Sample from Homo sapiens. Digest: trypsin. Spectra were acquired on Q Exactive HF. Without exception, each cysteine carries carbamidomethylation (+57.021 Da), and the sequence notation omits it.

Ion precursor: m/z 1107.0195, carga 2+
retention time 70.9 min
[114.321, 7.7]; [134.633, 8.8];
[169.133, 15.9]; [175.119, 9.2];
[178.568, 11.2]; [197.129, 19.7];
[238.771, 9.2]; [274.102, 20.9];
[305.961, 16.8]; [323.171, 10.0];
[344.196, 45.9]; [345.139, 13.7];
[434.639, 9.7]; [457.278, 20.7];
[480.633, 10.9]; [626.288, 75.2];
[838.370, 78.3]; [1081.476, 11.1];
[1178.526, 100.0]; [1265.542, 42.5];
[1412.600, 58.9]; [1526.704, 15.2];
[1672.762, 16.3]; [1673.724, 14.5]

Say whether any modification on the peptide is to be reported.
Modifications to report: none.

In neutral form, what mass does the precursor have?
Take the m/z, subtract 1.00728, multiply what remains by 2, and you get 2212.024 Da.

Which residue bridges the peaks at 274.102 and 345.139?
Observed difference: 71.037. Matching residue: alanine (A). Residue mass: 71.037.

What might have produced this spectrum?
TGDAPVFLFSPGWPDSYSNR
Match probability: 99%

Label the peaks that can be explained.
  169.133 int(PV-28)
  175.119 y1
  197.129 int(PV)
  274.102 b3
  344.196 int(PVF)
  345.139 b4
  457.278 int(PVFL)
  626.288 y5
  838.370 y7
  1081.476 y9
  1178.526 y10
  1265.542 y11
  1412.600 y12
  1672.762 y14